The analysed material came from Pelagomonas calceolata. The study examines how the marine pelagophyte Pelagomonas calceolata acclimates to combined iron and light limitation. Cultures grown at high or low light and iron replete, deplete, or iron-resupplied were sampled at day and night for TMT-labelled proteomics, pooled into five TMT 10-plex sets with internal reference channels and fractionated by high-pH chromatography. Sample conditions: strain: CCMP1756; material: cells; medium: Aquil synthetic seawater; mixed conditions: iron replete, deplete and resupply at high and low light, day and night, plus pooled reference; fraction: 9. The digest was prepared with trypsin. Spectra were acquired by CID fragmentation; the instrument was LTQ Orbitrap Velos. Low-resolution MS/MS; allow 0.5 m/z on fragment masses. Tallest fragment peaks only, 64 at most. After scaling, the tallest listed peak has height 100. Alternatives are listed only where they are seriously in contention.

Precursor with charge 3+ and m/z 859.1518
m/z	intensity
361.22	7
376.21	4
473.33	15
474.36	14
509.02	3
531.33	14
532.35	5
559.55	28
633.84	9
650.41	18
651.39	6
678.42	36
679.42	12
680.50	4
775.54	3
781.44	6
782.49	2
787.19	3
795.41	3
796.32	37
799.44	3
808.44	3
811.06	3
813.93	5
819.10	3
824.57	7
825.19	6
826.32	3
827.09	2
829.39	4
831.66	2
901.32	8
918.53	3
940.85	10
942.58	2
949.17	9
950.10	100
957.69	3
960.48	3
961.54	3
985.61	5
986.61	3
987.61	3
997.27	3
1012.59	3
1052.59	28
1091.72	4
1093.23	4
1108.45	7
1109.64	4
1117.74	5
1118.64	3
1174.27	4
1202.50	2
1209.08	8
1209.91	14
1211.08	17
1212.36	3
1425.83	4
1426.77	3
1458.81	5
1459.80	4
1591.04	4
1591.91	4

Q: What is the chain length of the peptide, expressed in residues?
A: Number of residues: 18.

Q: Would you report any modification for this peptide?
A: Yes, the following: a TMT 6/10/11-plex tag on the N-terminus, a TMT 6/10/11-plex tag on K15 and a TMT 6/10/11-plex tag on K18.

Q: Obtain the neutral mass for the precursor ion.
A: The neutral mass is 2574.434 Da, from (m/z − 1.00728) × 3.

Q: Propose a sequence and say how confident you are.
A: [+229.1629]-MLGFPPLPSSSDTGK[+229.1629]EPK[+229.1629]
Estimated confidence: firm
Also possible: -

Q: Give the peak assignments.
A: y11^2 796.32; b4 678.42; y6^2 559.55; a4 650.41; y2 473.33; b3 531.33; b4 iso1 679.42; y14-H2O^2 or y14-NH3^2 940.85; y14^3 633.84; b1 361.22; y6 1117.74; b7 985.61; b12 1458.81; b3 iso1 532.35; y1 376.21; y11 1591.04; b12 iso1 1459.80; y11 iso1 1591.91; b15^2 987.61; y5^2 509.02; y6 iso1 1118.64; b7 iso1 986.61; b5 775.54; y4-NH3 942.58